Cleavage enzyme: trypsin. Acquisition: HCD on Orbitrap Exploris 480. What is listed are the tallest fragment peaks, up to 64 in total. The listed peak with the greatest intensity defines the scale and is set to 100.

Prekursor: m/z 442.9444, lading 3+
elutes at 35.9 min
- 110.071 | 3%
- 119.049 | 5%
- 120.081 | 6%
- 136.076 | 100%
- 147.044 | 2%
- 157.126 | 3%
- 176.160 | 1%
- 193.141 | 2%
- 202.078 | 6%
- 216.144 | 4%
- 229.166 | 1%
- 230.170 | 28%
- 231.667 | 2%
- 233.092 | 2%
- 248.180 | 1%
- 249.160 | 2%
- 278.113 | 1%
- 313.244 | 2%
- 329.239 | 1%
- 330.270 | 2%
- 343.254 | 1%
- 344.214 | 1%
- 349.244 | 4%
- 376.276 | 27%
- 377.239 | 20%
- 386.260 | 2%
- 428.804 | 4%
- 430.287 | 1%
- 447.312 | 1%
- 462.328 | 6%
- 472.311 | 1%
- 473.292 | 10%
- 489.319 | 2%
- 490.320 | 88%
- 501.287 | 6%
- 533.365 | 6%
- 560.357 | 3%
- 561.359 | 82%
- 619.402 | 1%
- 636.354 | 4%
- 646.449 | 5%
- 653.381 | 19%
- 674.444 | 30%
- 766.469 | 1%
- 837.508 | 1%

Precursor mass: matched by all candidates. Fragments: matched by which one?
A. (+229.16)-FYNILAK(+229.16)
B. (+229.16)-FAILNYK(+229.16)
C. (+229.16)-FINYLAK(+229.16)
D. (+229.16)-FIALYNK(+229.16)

Best fit: D
Counting the matched b and y ions gives 3 for A, 6 for B, 5 for C and 8 for D.

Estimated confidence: 99%
Matched peaks: imm(F) = 120.081, imm(Y) = 136.076, tag ion = 230.170, YN internal = 278.113, a1 = 349.244, y1 = 376.276, b1 = 377.239, a2 = 462.328, b2-H2O = 472.311, y2-NH3 = 473.292, b2 = 490.320, a3 = 533.365, b3 = 561.359, y3-NH3 = 636.354, a4 = 646.449, y3 = 653.381, b4 = 674.444, y4 = 766.469, b5 = 837.508